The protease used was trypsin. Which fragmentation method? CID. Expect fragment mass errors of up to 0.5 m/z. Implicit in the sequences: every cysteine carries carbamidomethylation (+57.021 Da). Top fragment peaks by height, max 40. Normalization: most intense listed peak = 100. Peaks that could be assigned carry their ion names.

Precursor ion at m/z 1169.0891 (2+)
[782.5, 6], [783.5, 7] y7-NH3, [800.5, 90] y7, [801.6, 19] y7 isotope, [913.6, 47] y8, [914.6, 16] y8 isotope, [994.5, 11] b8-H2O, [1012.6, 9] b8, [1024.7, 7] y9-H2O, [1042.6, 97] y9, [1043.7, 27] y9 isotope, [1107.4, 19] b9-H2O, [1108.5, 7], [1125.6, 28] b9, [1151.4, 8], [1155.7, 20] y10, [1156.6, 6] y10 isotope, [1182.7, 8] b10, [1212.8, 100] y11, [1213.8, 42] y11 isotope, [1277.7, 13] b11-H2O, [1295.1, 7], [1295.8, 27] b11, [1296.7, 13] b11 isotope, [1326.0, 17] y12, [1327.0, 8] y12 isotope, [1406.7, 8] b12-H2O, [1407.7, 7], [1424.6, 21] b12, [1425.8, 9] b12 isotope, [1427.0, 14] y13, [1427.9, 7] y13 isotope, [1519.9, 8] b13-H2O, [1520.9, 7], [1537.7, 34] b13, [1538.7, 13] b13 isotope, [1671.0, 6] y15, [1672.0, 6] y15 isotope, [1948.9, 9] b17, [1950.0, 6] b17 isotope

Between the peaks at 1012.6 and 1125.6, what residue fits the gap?
The step is 113.0; leucine or isoleucine (L/I) has residue mass 113.1 and matches it.

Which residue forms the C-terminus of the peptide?
The residue is lysine (K).

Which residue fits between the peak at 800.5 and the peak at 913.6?
The spacing comes out at 113.1. That corresponds to leucine or isoleucine (L/I), residue mass 113.1.

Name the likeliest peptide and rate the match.
IMMYQDETLGIELPNTVELK (near certain, 99%)

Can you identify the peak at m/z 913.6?
The peak at m/z 913.6 is the ion y8, which here means the last 8 residues (LPNTVELK), charge 1+.

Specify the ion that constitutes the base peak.
The peak at m/z 1212.8 is assigned to y11, which represents the last 11 residues (GIELPNTVELK), charge 1+.

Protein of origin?
Elongation factor P (efp, P49778), residues 113 to 132.

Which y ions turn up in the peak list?
y7, y8, y9, y10, y11, y12, y13 and y15.